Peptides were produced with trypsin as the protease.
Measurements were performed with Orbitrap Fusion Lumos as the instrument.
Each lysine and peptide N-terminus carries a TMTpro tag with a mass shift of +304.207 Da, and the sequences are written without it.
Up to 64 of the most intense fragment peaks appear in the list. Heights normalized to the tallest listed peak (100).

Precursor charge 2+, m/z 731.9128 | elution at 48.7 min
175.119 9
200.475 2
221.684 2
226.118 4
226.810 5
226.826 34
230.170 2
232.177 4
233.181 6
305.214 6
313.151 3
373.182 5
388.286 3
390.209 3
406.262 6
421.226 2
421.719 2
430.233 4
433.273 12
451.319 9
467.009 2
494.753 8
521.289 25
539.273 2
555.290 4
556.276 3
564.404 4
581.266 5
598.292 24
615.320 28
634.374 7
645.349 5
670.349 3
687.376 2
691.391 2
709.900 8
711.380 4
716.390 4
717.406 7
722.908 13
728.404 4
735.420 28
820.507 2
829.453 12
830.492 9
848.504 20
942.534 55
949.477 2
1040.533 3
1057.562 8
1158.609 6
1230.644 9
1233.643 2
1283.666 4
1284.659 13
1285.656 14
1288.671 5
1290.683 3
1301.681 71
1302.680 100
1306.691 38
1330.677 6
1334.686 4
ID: TDITIPQSQR
Estimated confidence: confident, 99%
Not ruled out: none close
Error: -0.1 ppm
Explained intensity: 40%
Bond coverage: 7 of 9
Order not shown by the fragments: P6-Q7, S8-Q9
Fragment ions:
175.119 9 y1
200.475 2 ?
221.684 2 ?
226.118 4 ?
226.810 5 ?
226.826 34 ?
230.170 2 ?
232.177 4 ?
233.181 6 ?
305.214 6 tag ion
313.151 3 internal PQS
373.182 5 y3-NH3
388.286 3 ?
390.209 3 y3
406.262 6 b1
421.226 2 ?
421.719 2 ?
430.233 4 ?
433.273 12 ?
451.319 9 ?
467.009 2 ?
494.753 8 ?
521.289 25 b2
539.273 2 ?
555.290 4 ?
556.276 3 ?
564.404 4 ?
581.266 5 ?
598.292 24 y5-NH3
615.320 28 y5
634.374 7 b3
645.349 5 ?
670.349 3 ?
687.376 2 ?
691.391 2 ?
709.900 8 ?
711.380 4 y6-NH3
716.390 4 ?
717.406 7 b4-H2O
722.908 13 p-H2O 2+
728.404 4 y6
735.420 28 b4
820.507 2 a5
829.453 12 y7
830.492 9 b5-H2O
848.504 20 b5
942.534 55 y8
949.477 2 ?
1040.533 3 y9-NH3
1057.562 8 y9
1158.609 6 ?
1230.644 9 ?
1233.643 2 ?
1283.666 4 ?
1284.659 13 ?
1285.656 14 ?
1288.671 5 ?
1290.683 3 ?
1301.681 71 ?
1302.680 100 ?
1306.691 38 ?
1330.677 6 ?
1334.686 4 ?